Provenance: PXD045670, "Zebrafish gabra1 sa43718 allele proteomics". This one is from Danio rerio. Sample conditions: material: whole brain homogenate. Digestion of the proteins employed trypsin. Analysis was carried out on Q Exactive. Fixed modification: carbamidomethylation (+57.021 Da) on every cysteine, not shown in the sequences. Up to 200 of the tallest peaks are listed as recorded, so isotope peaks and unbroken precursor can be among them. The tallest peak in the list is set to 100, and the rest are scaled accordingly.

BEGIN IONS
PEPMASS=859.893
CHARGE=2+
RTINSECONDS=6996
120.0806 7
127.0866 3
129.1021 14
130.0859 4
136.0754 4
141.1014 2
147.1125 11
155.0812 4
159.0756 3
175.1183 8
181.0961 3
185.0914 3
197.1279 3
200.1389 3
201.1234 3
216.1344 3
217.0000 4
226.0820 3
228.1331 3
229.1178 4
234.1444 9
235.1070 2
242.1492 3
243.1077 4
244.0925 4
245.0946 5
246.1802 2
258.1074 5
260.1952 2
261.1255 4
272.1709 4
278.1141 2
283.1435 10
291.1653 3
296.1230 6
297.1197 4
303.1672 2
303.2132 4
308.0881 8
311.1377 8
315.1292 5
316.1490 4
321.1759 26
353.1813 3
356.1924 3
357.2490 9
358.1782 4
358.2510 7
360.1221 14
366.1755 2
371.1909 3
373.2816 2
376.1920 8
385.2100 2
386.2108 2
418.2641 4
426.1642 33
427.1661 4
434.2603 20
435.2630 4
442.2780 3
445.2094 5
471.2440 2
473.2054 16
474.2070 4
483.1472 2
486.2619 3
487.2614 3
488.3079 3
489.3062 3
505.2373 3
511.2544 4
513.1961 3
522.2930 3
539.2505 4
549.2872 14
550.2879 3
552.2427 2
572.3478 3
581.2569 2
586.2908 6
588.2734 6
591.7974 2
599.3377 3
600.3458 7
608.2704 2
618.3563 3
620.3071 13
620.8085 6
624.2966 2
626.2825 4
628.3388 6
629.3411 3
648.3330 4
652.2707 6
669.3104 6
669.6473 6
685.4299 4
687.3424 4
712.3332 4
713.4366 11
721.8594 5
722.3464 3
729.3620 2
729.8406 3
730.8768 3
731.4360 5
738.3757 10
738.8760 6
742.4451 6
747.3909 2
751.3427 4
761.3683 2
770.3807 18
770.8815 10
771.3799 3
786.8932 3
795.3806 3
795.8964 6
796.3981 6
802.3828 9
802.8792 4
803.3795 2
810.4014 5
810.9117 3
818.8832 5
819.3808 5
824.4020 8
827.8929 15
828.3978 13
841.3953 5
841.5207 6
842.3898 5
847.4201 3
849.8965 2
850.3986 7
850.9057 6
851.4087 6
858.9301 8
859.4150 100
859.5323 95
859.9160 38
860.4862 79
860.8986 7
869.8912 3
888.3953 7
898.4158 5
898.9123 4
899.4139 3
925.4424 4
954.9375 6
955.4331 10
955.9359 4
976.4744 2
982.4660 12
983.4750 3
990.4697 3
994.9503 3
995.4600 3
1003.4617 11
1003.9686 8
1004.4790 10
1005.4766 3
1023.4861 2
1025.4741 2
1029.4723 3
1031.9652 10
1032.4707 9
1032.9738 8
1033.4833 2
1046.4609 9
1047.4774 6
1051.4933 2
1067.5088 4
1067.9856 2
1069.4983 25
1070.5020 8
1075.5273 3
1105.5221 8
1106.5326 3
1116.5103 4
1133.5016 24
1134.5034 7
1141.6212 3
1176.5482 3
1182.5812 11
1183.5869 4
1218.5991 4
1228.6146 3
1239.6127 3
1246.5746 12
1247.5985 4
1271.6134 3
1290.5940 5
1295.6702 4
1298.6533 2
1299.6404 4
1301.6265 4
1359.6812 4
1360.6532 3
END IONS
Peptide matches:
1. DPM(+15.99)LLSGTHVM(+15.99)EGSGR (99%)
Matched intensity: 23% | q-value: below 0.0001
Ions assigned:
y1: 175.1183
y4: 376.1920
y5: 505.2373
y6: 652.2707
y7: 751.3427
y8: 888.3953
y10: 1046.4609
y11: 1133.5016
y12: 1246.5746
y13: 1359.6812
y15++: 802.3828
b3: 360.1221
b4: 473.2054
b5: 586.2908
b10: 1067.5088
y4-H2O: 358.1782
y6-CH4SO: 588.2734
y7-CH4SO: 687.3424
y8-CH4SO: 824.4020
y9-CH4SO: 925.4424
y10-CH4SO: 982.4660
y11-CH4SO: 1069.4983
y12-CH4SO: 1182.5812
y13-CH4SO: 1295.6702
y15-CH4SO++: 770.3807
b3-CH4SO: 296.1230
b5-CH4SO: 522.2930
b7-H2O: 712.3332
a2: 185.0914
a4: 445.2094
prec-CH4SO++: 827.8929
b4 13C: 474.2070
y15-CH4SO++ 13C: 770.8815
y15-CH4SO++ 13C2: 771.3799
y15++ 13C: 802.8792
y15++ 13C2: 803.3795
prec-CH4SO++ 13C: 828.3978
y10-CH4SO 13C: 983.4750
y11-CH4SO 13C: 1070.5020
y11 13C: 1134.5034
y12-CH4SO 13C: 1183.5869